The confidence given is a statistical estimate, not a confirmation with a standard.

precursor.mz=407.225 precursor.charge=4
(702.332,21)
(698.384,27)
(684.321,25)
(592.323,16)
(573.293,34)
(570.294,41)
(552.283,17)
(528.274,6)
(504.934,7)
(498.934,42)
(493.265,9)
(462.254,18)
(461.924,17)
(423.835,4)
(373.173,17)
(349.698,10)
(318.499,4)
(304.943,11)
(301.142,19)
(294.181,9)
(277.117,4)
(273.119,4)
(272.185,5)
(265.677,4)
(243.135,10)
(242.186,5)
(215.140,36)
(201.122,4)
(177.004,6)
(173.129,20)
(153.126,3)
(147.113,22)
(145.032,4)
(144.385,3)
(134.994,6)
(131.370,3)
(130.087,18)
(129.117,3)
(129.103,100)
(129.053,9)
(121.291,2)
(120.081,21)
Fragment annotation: 147.113 y1 +K, 294.181 y2 +F, 570.294 y4 +EF, 698.384 y5 +K, 349.698 y5(2+), 528.274 y8(2+) +EDI, 592.323 y9(2+) +K, 461.924 y11(3+) +SL, 504.934 y12(3+) +E, 243.135 b2 +LE, 129.103 y1-18, 130.087 y1-17, 552.283 y4-18, 215.140 a2, 373.173 internal KED, 120.081 immonium F, 462.254 y11(3+) isotope
First choice: LESLKEDIKEFFK
Match probability: 0.99
Mods: none | Theoretical neutral mass: 1624.8712 Da | Bond coverage: 8 of 12 | Organism: Homo sapiens | Neutral mass: 1624.871 Da

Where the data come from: Organism: Homo sapiens. The digest was prepared with trypsin. Fragmentation | HCD.